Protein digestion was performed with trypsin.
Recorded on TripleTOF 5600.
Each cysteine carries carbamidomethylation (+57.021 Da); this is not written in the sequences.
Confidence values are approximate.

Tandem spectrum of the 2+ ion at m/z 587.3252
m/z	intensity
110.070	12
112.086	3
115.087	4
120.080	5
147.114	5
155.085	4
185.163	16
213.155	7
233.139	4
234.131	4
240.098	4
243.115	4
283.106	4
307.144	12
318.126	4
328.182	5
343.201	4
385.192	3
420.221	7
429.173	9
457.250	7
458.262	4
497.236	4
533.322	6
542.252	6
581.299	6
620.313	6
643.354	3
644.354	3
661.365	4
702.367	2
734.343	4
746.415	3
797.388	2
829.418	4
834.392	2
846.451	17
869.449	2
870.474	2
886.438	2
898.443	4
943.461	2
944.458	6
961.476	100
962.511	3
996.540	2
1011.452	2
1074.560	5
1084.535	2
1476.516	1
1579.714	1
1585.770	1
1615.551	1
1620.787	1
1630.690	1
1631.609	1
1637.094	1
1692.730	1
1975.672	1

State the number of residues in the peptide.
Residues: 10.

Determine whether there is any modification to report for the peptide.
No, there is none to report.

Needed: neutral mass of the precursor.
It comes to 1172.636 Da, via (m/z − 1.00728) × 2.

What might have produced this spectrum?
VIDGQQLLCK
Estimated probability: 90%
Other candidates: none in contention

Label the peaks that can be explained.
{"y1": 147.114, "a2": 185.163, "y2": 307.144, "b3": 328.182, "y3": 420.221, "internal-DGQQ": 429.173, "y5-NH3": 644.354, "y5": 661.365, "y7-NH3": 829.418, "y7": 846.451, "y8-H2O": 943.461, "y8-NH3": 944.458, "y8": 961.476, "y9": 1074.560}

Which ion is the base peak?
m/z: 961.476 | Ion: y8 | Description: the last 8 residues (DGQQLLCK), charge 1+

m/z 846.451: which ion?
That peak, m/z 846.451, is y7: the last 7 residues (GQQLLCK), charge 1+.